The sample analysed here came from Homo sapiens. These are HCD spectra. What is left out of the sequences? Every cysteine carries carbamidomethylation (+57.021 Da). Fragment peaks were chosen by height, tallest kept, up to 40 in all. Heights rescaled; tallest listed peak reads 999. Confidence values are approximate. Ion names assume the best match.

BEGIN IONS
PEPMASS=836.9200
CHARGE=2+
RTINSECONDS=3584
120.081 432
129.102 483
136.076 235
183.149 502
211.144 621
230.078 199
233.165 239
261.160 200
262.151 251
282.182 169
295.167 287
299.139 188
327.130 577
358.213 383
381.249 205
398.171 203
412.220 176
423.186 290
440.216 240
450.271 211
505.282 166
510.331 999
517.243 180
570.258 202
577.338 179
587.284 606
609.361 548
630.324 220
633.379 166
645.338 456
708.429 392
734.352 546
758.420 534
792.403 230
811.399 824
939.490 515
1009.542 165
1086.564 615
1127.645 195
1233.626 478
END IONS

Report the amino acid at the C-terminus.
Y = tyrosine.

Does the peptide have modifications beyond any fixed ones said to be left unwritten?
No.

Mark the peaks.
295.167 y2+, 811.399 y7+, 939.490 y8+, 1086.564 y9+, 1233.626 y10+, 230.078 b2+, 327.130 b3+, 440.216 b4+, 587.284 b5+, 734.352 b6+, 423.186 b4-NH3+, 570.258 b5-NH3+, 299.139 a3+, 412.220 a4+, 183.149 internal-PL-CO, 211.144 internal-PL, 233.165 internal-LF-CO, 261.160 internal-LF, 358.213 internal-PLF, 505.282 internal-PLFF, 517.243 internal-PGSQF, 630.324 internal-PGSQFL, 633.379 internal-PLFFK, 120.081 immonium F, 136.076 immonium Y

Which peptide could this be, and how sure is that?
NDPLFFKPGSQFLY
Chance of being right: 99%
Could also be: none

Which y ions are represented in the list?
y2, y7, y8, y9 and y10.